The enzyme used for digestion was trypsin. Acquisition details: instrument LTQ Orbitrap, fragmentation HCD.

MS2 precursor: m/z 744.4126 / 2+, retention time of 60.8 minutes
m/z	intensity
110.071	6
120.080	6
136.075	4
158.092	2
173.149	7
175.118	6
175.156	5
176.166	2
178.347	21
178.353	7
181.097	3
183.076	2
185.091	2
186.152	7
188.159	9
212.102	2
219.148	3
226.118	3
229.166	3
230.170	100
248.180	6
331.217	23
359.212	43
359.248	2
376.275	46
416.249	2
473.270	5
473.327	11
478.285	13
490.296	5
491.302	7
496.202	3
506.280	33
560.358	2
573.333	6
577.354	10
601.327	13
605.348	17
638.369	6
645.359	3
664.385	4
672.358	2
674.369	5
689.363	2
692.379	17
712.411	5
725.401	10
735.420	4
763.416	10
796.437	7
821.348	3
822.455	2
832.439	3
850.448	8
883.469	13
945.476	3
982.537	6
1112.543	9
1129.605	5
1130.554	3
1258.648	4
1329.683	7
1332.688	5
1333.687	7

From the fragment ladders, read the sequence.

A neutral mass of 1486.811 Da follows from the precursor at m/z 744.4126 with charge 2+.

y series, read from the C-terminus, starting from water plus a proton (19.018):
y1 376.275: +357.257 = K(+229.16)
y2 491.302: +115.027 = D
y3 638.369: +147.067 = F
y4 725.401: +87.032 = S
y5 796.437: +71.036 = A
y6 883.469: +87.032 = S
y7 982.537: +99.068 = V
y8 1129.605: +147.068 = F
Last y ion to whole peptide (MH+): 358.21 = E with the terminal +229.16

b series (read from the N-terminus; start 1.007, a proton):
b1 359.212: +358.205 = E with the terminal +229.16
b2 506.280: +147.068 = F
b3 605.348: +99.068 = V
b4 692.379: +87.031 = S
b5 763.416: +71.037 = A
b6 850.448: +87.032 = S
b8 1112.543: +262.095 = a gap that may be D + F, or M + M (this step gives no order)
How far from the last b ion to MH+ minus water? 357.26 = K(+229.16)

The peptide in the match is (+229.16)-EFVSASFDK(+229.16), at 1486.807 Da by calculation.

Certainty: confident
Peak assignments: y1 +K(+229.16) = 376.275; y2 +D = 491.302; y3 +F = 638.369; y4 +S = 725.401; y5 +A = 796.437; y6 +S = 883.469; y7 +V = 982.537; y8 +F = 1129.605; b1 +(+229.16)-E = 359.212; b2 +F = 506.280; b3 +V = 605.348; b4 +S = 692.379; b5 +A = 763.416; b6 +S = 850.448; b8 +FD = 1112.543; y1-NH3 = 359.248; b4-H2O = 674.369; b6-H2O = 832.439; a1 = 331.217; a2 = 478.285; a3 = 577.354; a4 = 664.385; a5 = 735.420; a6 = 822.455; Imm-F = 120.080; cleaved tag = 230.170